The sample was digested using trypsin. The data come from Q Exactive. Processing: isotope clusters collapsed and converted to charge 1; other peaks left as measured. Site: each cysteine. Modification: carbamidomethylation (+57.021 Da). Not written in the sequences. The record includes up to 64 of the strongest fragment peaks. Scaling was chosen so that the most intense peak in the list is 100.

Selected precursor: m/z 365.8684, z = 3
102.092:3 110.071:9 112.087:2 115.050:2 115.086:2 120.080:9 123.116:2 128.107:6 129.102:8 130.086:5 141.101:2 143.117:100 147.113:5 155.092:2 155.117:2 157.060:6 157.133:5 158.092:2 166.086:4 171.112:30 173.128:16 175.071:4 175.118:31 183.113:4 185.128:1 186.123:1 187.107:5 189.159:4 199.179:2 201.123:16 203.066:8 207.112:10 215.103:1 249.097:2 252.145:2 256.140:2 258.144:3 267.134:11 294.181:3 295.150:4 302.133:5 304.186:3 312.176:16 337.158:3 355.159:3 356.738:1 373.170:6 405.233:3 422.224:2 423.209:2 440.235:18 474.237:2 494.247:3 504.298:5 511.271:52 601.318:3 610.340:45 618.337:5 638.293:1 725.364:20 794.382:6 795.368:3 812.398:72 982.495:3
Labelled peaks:
143.117,a2
812.398,y7
511.271,y4
610.340,y5
175.118,y1
171.112,b2
725.364,y6
440.235,y3
201.123,internal IS
173.128,internal IS-CO
312.176,y2
110.071,H immonium
203.066,internal SD
373.170,internal GISD
794.382,y7-H2O
187.107,internal DV-CO
302.133,internal SDV
175.071,internal SD-CO
295.150,y2-NH3
183.113,internal IS-H2O
494.247,y4-NH3
795.368,y7-NH3
258.144,internal GIS
982.495,y9
337.158,internal AQH
256.140,y4++
423.209,y3-NH3
422.224,y3-H2O
158.092,y1-NH3
112.087,R-NH3 immonium
215.103,internal DV
Peptide: IGISDVAQHR - almost certain, 99%
Theoretical neutral mass: 1094.5833 Da; Error: +0.1 ppm; Order not shown by the fragments: none